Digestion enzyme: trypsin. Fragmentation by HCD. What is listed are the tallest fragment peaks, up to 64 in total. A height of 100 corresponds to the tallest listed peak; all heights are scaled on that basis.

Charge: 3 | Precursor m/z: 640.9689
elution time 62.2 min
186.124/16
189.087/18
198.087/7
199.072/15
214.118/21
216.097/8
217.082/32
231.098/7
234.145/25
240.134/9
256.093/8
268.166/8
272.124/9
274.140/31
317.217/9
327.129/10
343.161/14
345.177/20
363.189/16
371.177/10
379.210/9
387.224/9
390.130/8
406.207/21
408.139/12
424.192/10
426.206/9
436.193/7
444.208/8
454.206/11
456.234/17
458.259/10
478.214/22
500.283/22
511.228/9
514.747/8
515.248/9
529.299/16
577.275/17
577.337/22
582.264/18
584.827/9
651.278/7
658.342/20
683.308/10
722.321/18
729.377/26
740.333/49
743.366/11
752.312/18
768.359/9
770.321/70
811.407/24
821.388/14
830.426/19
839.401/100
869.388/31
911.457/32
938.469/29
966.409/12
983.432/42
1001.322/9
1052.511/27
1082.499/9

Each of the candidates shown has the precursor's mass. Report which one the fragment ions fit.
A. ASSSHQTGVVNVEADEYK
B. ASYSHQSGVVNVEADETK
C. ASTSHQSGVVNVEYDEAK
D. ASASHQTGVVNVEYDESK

Answer: D

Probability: 0.99
Ion assignments: 839.401 b_9, 770.321 y_6, 740.333 b_8, 983.432 y_8, 217.082 int ES, 869.388 y_7, 938.469 b_10, 1052.511 b_11, 234.145 y_2, 811.407 a_9, 478.214 y_4, 214.118 int VN, 345.177 y_3-H2O, 189.087 int ES-CO, 722.321 b_8-H2O, 752.312 y_6-H2O, 582.264 b_6, 363.189 y_3, 186.124 int VN-CO, 199.072 int ES-H2O, 821.388 b_9-H2O, 343.161 int NVE, 966.409 y_8-NH3, 408.139 int EYD, 454.206 b_5, 424.192 int ASHQ, 683.308 b_7, 426.206 a_5, 1082.499 y_9, 390.130 int EYD-H2O, 436.193 b_5-H2O, 231.098 y_4-NH3^2+